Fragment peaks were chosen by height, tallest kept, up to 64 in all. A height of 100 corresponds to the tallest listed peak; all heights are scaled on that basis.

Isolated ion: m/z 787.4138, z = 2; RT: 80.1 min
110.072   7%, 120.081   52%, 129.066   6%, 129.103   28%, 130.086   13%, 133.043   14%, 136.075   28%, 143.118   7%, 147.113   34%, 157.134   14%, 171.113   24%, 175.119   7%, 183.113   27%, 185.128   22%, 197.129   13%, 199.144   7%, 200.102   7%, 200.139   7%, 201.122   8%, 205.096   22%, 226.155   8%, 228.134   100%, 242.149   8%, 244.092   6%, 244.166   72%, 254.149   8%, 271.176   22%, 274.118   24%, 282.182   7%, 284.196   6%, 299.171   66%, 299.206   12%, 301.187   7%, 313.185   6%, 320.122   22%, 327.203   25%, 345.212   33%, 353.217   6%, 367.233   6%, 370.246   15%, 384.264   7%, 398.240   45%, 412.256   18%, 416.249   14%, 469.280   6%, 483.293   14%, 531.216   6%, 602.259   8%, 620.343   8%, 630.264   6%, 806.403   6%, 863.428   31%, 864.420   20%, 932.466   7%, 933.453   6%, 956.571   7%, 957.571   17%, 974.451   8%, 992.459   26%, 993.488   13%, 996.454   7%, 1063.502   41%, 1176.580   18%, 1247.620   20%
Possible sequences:
#1 GAVVALAEGGEGFATPK (high, 99%)
Calculated monoisotopic mass: 1572.8148 Da
Precursor mass error: -1.1 ppm
Explained intensity: 66%
Backbone bonds with an ion: 13 of 16
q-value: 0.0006
Observed mass: 1572.813 Da
Order not fixed by the main ion series: G1-A2, G10-E11, G12-F13
Annotated peaks:
| m/z | ion |
|---|---|
| 147.113 | y1 |
| 244.166 | y2 |
| 345.212 | y3 |
| 416.249 | y4 |
| 620.343 | y6 |
| 806.403 | y8 |
| 863.428 | y9 |
| 992.459 | y10 |
| 1063.502 | y11 |
| 1176.580 | y12 |
| 1247.620 | y13 |
| 129.066 | b2 |
| 228.134 | b3 |
| 327.203 | b4 |
| 398.240 | b5 |
| 129.103 | y1-H2O |
| 130.086 | y1-NH3 |
| 226.155 | y2-H2O |
| 974.451 | y10-H2O |
| 993.488 | b12-H2O |
| 200.139 | a3 |
| 299.206 | a4 |
| 370.246 | a5 |
| 143.118 | int. AV-CO |
| 157.134 | int. AL-CO |
| 171.113 | int. AV |
| 185.128 | int. AL |
| 199.144 | int. VV |
| 205.096 | int. GF |
| 244.092 | int. EGG |
| 284.196 | int. VAL |
| 120.081 | imm F |
| 864.420 | y9 iso1 |

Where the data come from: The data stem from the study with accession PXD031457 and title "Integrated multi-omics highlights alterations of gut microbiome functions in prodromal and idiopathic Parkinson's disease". Protein cleavage by trypsin. Instrument of acquisition: Q Exactive HF.